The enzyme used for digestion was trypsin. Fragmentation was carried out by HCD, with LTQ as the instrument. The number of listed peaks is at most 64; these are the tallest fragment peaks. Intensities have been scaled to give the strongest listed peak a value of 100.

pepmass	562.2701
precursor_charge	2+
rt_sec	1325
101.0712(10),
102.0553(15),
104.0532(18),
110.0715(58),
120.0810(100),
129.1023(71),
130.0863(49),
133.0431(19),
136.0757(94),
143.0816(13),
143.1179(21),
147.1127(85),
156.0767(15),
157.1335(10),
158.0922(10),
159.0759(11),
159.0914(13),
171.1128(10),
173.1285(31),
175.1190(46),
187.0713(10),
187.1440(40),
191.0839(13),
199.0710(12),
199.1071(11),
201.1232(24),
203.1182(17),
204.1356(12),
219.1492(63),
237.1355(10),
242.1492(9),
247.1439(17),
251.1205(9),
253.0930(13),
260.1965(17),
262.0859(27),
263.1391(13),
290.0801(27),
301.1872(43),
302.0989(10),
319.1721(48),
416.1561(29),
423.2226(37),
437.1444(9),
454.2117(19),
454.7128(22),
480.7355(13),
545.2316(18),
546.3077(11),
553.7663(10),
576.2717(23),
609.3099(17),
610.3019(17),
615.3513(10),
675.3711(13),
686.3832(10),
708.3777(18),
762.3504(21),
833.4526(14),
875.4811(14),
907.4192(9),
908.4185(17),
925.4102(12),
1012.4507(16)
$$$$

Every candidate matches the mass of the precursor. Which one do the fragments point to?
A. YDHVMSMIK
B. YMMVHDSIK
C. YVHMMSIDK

It is A, YDHVMSMIK.

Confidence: very high, 99%
Assigned peaks: Imm-M at 104.0532 | Imm-H at 110.0715 | y1-18 at 129.1023 | y1-17 at 130.0863 | Imm-Y at 136.0757 | y1 at 147.1127 | y2 at 260.1965 | b3 at 416.1561 | y7^2+ at 423.2226 | y8^2+ at 480.7355 | y5 at 609.3099 | y6 at 708.3777